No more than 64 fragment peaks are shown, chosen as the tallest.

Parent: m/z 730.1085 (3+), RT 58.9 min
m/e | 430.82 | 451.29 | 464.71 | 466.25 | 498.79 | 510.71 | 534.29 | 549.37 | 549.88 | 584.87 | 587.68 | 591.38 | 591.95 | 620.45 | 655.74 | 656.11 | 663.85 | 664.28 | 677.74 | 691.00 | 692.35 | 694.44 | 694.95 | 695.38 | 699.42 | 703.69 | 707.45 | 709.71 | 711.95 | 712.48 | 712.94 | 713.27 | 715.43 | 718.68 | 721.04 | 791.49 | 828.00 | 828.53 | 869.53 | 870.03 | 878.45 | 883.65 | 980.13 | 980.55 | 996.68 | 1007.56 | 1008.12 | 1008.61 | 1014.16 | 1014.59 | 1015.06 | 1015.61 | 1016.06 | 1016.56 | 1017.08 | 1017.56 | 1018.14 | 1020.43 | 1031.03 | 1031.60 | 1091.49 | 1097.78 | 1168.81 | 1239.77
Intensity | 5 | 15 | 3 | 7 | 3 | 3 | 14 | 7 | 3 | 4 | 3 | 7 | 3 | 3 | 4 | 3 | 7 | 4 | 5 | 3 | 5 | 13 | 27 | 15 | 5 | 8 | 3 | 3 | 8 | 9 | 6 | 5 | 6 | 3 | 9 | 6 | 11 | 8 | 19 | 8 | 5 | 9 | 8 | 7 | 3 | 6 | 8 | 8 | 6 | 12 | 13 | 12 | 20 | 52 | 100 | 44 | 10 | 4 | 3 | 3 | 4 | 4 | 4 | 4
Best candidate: [+304.2071]-NDGTVSAAATLK[+304.2071]K[+304.2071]
Match confidence: near certain
Calculated mass: 2187.3045 Da; Mass error: -0.4 ppm; Share of listed intensity explained: 20%; Protein's organism: Streptomyces formicae
Peak annotations: {"451.29": "y1 +K[+304.2071]", "883.65": "y2 +K[+304.2071]", "996.68": "y3 +L", "1097.78": "y4 +T", "1168.81": "y5 +A", "1239.77": "y6 +A", "620.45": "y6^2", "656.11": "y7^2 +A", "699.42": "y8^2 +S", "828.00": "y11^2 +GTV", "534.29": "b2 +[+304.2071]-ND", "591.38": "b3 +G", "692.35": "b4 +T", "791.49": "b5 +V", "878.45": "b6 +S", "1020.43": "b8 +AA", "1091.49": "b9 +A", "869.53": "b12^2 +TLK[+304.2071]"}

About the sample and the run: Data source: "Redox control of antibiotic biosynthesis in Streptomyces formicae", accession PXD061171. Organism: Streptomyces formicae. Digestion protease: trypsin. Run on Orbitrap Eclipse, fragmented with CID. The fragment scans are low resolution (about ±0.5 m/z).